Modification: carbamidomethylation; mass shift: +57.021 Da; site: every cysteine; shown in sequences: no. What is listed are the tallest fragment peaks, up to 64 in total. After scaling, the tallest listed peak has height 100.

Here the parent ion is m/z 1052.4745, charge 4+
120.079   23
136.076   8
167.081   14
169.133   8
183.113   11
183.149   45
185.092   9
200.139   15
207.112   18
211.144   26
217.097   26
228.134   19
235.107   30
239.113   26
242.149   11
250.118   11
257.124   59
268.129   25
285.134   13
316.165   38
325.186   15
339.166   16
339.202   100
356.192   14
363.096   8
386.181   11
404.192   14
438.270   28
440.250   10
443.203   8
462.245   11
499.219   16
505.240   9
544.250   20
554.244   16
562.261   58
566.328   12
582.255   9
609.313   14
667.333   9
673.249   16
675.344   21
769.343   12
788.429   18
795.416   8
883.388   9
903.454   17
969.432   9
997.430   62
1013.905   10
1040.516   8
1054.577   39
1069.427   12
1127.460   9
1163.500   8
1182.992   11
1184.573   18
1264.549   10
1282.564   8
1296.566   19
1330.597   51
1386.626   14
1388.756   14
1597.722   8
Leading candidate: FSVPVQHFCGGNPSTPIQVQCSDYDSDGSHDLIGTFHT
Estimated confidence: 0.90
Other possibilities: none in contention
PTMs: only the fixed ones; Chemical formula: C182H264N50O62S2; Theoretical neutral mass: 4205.8484 Da; Bond coverage: 16 of 37; Protein match: Copine-1 (CPNE1, Q99829); Position in protein: 192-229; Taxon: Homo sapiens; Stretches of unproven order: F1-S2, V3-H7, F8-N12, P13-T15, P16-Q18, V19-Q20, C21-D25, S26-D27, G28-S29, H37-T38
Peaks accounted for: 120.079 = imm(F); 136.076 = imm(Y); 167.081 = int PS-H2O; 183.149 = int PI-CO; 185.092 = int PS; 200.139 = int VQ-CO; 207.112 = a(2); 211.144 = int PI; 217.097 = b(2)-H2O; 228.134 = int VQ; 235.107 = b(2); 239.113 = y(2)-H2O; 242.149 = int IQ; 257.124 = y(2); 285.134 = int HF; 316.165 = b(3)-H2O; 325.186 = int PVQ; 339.202 = int PIQ; 356.192 = int QVQ; 363.096 = int CSD; 386.181 = y(3)-H2O; 404.192 = y(3); 438.270 = int PIQV; 440.250 = int TPIQ; 443.203 = int GTFH; 462.245 = int PVQH; 505.240 = y(4); 544.250 = y(5)-H2O; 562.261 = y(5); 566.328 = int PIQVQ; 609.313 = int PVQHF; 675.344 = y(6); 769.343 = int PVQHFC; 788.429 = y(7); 795.416 = b(7); 903.454 = y(8); 1013.905 = y(18) 2+; 1040.516 = y(9); 1069.427 = y(19)-NH3 2+; 1127.460 = y(20) 2+; 1182.992 = y(21)-NH3 2+; 1184.573 = y(11); 1296.566 = y(23) 2+; 1330.597 = b(12); 1386.626 = y(13); 1597.722 = b(15)-H2O

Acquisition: Source organism: Homo sapiens. Sample details: clinical group: histologically normal; time: fetal; material: liver; extract: basic reversed-phase peptide fractionation; method: basic reversed-phase fractionation, LTQ Orbitrap Elite; fraction: 25. MS2 fragmentation method: HCD.